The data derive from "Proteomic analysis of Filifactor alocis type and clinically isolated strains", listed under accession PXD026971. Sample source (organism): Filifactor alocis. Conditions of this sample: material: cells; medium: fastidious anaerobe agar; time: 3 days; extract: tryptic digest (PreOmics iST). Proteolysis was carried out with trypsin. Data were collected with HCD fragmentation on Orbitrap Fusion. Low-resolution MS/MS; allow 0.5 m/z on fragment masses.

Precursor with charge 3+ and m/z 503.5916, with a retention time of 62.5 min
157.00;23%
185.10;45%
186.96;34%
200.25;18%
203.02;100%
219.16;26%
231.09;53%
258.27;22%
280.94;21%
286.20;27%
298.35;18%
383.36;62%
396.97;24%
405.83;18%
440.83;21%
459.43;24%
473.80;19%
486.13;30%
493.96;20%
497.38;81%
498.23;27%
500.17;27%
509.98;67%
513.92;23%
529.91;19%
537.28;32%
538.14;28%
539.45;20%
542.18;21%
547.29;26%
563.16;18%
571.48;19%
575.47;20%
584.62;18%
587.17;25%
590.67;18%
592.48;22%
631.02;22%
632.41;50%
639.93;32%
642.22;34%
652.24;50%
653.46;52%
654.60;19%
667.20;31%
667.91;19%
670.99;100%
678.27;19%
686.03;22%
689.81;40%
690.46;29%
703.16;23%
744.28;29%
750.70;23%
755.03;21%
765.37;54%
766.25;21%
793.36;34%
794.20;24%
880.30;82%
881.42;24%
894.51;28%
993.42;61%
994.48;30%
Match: TEEGVLDIDSFKR
Match confidence: almost certain
Mods: none
Elemental formula: C65H105N17O24
Monoisotopic mass: 1507.7518 Da
Precursor mass error: +0.8 ppm
Matched intensity: 38%
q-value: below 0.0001
Taxon: Filifactor alocis
Observed mass: 1507.753 Da
Assigned peaks: 537.28: y4 | 652.24: y5 +D | 765.37: y6 +I | 383.36: y6^2+ | 880.30: y7 +D | 440.83: y7^2+ | 993.42: y8 +L | 497.38: y8^2+ | 547.29: y9^2+ +V | 575.47: y10^2+ +G | 639.93: y11^2+ +E | 231.09: b2 +TE | 744.28: b7 | 667.91: b12^2+ | 203.02: a2 | 766.25: y6 isotope | 881.42: y7 isotope | 994.48: y8 isotope